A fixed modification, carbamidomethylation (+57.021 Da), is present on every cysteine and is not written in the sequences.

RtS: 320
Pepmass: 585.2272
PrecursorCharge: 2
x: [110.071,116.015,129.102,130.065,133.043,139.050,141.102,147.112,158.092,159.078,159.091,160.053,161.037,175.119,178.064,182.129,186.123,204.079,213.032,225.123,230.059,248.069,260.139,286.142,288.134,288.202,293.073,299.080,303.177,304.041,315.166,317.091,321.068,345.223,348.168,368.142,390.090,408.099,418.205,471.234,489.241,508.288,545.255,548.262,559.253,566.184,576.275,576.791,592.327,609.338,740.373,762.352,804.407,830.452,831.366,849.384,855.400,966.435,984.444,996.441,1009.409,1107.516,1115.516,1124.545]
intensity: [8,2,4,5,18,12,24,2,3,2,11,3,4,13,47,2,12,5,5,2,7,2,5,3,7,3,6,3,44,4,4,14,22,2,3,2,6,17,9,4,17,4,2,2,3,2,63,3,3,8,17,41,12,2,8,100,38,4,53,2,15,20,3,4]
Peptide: CCSWSADGAR
Certainty: 0.99
Other contenders: -
Modifications: only the fixed ones | Calculated mass: 1168.4390 Da | Mass error: +0.7 ppm | Share of listed intensity explained: 52% | Observed mass: 1168.440 Da | Order not fixed by the main ion series: G8-A9
Fragment annotation: a1 at 133.043, y1-NH3 at 158.092, int. SA at 159.078, immonium W at 159.091, y1 at 175.119, int. CS-H2O at 230.059, int. CS at 248.069, a2 at 293.073, y3 at 303.177, b2 at 321.068, b3-H2O at 390.090, b3 at 408.099, y4 at 418.205, y5-H2O at 471.234, y5 at 489.241, y6 at 576.275, y7 at 762.352, y8-H2O at 831.366, y8 at 849.384, y9 at 1009.409

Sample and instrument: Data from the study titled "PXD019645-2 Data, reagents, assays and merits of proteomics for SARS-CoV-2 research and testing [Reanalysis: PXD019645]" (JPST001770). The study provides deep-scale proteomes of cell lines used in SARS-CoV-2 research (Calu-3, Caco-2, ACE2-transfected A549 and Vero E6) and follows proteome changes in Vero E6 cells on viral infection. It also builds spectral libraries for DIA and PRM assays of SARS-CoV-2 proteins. Cell line proteomes, deep-scale with peptide fractionation; LC-MS/MS on an Orbitrap Fusion Lumos; reanalysed with MaxQuant. The peptides come from proteins digested with trypsin. Acquired on Orbitrap Fusion Lumos.